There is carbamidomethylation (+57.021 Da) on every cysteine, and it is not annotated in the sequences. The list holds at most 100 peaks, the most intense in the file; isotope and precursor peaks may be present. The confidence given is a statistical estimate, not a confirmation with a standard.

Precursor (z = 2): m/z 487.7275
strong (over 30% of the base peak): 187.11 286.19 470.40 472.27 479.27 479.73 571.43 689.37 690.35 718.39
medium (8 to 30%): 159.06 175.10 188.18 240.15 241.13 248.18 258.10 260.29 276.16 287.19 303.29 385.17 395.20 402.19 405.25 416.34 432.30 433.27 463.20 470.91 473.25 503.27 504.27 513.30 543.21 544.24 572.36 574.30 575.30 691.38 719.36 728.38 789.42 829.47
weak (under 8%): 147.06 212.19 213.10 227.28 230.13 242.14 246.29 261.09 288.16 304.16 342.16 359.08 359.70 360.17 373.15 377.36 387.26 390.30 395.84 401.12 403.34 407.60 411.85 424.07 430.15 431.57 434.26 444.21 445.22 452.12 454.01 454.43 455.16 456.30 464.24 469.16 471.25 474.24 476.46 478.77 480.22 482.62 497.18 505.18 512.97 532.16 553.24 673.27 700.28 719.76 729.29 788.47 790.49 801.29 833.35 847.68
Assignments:
- 175.10: y1
- 303.29: y2
- 432.30: y3
- 503.27: y4
- 574.30: y5
- 689.37: y6
- 788.47: y7
- 187.11: b2
- 286.19: b3
- 401.12: b4
- 472.27: b5
- 543.21: b6
- 159.06: a2
- 258.10: a3
- 473.25: b5 M+1
Match: DAVDAAEQR, confident
PTMs: none
Chemical formula: C38H63N13O17
Share of listed intensity explained: 24%
Bond coverage: 7 of 8
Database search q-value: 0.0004
Protein's organism: Prymnesium parvum
Measured neutral mass: 973.440 Da

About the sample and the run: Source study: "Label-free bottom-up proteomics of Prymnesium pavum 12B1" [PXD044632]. The sample is from Prymnesium parvum. Digestion was done with trypsin. The peptide ions were fragmented by CID; the mass spectrometer was Orbitrap Fusion. MS2 resolution: low (0.5 m/z tolerance).